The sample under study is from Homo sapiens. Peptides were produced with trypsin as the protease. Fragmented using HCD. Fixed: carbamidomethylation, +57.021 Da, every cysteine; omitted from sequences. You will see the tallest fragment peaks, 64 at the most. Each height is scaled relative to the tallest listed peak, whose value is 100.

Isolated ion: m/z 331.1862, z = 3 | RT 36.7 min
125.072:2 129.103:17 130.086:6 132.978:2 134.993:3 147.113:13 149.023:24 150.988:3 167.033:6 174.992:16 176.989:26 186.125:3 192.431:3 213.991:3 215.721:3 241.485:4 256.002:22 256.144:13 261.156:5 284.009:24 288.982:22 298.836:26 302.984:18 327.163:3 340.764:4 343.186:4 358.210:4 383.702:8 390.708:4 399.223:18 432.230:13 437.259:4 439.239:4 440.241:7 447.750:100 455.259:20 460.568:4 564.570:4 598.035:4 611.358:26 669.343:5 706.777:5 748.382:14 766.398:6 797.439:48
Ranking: {"PPWRPPGGK": "99%"}
Modifications: none
Elemental formula: C47H70N14O10
Monoisotopic mass: 990.5399 Da
Precursor mass error: -3.2 ppm
Bonds covered: 7 of 8
Protein: Sperm acrosome-associated protein 9 (SPACA9, Q96E40)
Protein's organism: Homo sapiens
Annotated peaks: [(129.103, "y1-H2O"), (130.086, "y1-NH3"), (147.113, "y1"), (186.125, "y2-H2O"), (261.156, "y3"), (298.836, "y8^3+"), (343.186, "internal-WR"), (358.210, "y4"), (390.708, "y7-NH3^2+"), (399.223, "y7^2+"), (439.239, "y8-NH3^2+"), (440.241, "internal-PWR"), (447.750, "y8^2+"), (455.259, "y5"), (611.358, "y6"), (797.439, "y7")]